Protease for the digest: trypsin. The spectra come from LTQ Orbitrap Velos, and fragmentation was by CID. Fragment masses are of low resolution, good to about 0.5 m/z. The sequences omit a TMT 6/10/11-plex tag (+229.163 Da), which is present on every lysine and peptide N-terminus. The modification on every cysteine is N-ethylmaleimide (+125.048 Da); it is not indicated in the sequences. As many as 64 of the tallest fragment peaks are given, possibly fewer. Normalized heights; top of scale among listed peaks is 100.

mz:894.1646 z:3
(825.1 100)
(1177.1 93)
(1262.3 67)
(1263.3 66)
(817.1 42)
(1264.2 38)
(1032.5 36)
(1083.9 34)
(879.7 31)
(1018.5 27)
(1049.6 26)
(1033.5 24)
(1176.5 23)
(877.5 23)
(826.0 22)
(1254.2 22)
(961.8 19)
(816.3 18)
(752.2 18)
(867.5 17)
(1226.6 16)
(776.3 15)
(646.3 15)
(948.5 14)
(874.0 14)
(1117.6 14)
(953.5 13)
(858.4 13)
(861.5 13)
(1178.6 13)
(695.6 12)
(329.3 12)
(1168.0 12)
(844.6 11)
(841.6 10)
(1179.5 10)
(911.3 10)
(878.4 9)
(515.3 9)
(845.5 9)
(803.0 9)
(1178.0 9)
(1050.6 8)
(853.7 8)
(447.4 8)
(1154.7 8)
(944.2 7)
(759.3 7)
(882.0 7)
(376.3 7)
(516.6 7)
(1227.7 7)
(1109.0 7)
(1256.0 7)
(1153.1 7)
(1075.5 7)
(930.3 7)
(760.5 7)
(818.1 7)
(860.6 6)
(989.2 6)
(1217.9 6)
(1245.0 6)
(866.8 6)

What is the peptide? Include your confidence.
VWMLTGDKLETATCTAK [confident, 99%]

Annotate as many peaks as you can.
825.1 -> y10^2+, 1177.1 -> y16^2+, 1032.5 -> b7, 1083.9 -> y15^2+, 1018.5 -> y14^2+, 1049.6 -> y7, 1033.5 -> b7 isotope, 877.5 -> y5, 961.8 -> y13^2+, 752.2 -> b9^2+, 776.3 -> y4, 646.3 -> b3 or y9^2+, 948.5 -> y6, 1117.6 -> b15^2+, 1178.6 -> y8, 695.6 -> b8^2+, 329.3 -> b1, 1179.5 -> y8 isotope, 911.3 -> y12^2+, 878.4 -> y5 isotope, 515.3 -> b2, 1050.6 -> y7 isotope, 447.4 -> y2, 944.2 -> b13-H2O^2+, 376.3 -> y1, 1153.1 -> b16^2+, 860.6 -> b5

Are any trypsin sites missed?
1, C-terminal to K8.

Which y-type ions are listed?
y1, y2, y4, y5, y6, y7, y8, y10, y12, y13, y14, y15 and y16.

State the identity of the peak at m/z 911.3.
At m/z 911.3: y12^2+, corresponding to the last 12 residues (GDKLETATCTAK), charge 2+.

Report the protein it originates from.
Probable phospholipid-transporting ATPase IIA (Atp9a, O70228), residues 673 to 689.